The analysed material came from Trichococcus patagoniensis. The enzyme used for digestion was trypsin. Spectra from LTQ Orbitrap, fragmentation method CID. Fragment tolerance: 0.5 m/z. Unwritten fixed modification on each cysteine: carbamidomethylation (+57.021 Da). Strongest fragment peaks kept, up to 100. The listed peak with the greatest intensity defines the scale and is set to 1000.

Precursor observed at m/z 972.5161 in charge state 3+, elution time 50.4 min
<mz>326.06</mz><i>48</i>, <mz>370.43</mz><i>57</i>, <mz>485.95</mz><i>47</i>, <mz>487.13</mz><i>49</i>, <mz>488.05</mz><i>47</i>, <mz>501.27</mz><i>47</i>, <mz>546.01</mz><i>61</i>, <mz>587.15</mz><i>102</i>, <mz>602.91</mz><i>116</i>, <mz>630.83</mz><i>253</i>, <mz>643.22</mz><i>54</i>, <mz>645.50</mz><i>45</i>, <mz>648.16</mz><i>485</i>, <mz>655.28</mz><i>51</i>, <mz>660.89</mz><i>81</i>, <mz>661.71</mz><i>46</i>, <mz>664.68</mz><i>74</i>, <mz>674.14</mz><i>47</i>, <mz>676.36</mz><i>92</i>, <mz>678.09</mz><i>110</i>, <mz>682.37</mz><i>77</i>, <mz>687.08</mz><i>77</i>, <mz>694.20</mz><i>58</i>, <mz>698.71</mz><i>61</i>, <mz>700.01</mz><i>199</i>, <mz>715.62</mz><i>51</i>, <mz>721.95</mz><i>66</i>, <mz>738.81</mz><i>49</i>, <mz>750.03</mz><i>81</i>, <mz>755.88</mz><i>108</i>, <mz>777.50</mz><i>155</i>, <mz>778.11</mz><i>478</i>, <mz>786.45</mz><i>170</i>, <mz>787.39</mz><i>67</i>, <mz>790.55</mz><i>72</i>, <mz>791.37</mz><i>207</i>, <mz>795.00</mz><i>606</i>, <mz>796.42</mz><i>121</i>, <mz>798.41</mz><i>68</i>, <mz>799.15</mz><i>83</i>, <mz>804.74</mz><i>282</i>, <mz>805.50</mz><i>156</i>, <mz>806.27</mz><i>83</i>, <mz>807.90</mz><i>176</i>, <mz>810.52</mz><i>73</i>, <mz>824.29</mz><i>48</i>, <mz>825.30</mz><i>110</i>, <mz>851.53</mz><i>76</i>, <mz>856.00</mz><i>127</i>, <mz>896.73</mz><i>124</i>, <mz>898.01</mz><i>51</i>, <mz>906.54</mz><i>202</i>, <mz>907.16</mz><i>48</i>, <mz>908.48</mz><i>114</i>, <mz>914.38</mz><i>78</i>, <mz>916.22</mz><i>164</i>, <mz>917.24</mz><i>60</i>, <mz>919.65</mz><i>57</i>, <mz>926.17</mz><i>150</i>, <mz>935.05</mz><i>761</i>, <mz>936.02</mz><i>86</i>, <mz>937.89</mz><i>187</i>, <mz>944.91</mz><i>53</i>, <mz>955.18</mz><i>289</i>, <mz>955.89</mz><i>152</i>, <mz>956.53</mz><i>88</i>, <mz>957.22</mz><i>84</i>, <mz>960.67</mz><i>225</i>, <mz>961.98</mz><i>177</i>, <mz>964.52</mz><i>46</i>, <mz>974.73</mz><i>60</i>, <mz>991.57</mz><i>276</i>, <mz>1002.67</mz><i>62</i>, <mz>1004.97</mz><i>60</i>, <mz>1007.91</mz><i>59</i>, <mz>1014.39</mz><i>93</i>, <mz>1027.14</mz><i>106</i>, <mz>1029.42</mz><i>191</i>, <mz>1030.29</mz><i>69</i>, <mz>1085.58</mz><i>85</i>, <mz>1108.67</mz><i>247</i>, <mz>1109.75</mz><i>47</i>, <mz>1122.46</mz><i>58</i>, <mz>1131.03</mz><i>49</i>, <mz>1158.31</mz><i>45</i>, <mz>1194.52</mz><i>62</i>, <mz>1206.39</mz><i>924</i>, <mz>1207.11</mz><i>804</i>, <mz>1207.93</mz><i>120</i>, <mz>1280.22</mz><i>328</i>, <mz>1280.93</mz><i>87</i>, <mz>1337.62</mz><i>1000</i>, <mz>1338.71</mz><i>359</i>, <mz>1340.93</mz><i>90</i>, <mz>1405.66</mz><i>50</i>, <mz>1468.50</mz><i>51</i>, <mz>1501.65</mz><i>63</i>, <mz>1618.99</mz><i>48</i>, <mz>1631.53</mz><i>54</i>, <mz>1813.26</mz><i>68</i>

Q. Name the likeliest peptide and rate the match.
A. QLDFPVYALGTEANPVDIAKQAVEQAK - firm, 99%

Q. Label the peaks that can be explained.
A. y25++ 1337.62, y23++ 1206.39, y18++ 935.05, y24++ 1280.22, y19++ 991.57, y21++ 1108.67, y15++ 791.37, y17++ or a8 906.54, b9-H2O 1029.42, b17++ 916.22, y18-H2O++ 926.17, y16++ 856.00, y14++ 755.88, y20++ 1027.14, b25-H2O++ 1340.93, y10 1085.58, b6-H2O 682.37, b9-H2O iso1 1030.29, b14-H2O 1501.65, b13 1405.66, y6 645.50, y22++ 1158.31

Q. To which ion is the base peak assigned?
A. m/z 1337.62 = y25++; the last 25 residues (DFPVYALGTEANPVDIAKQAVEQAK), charge 2+.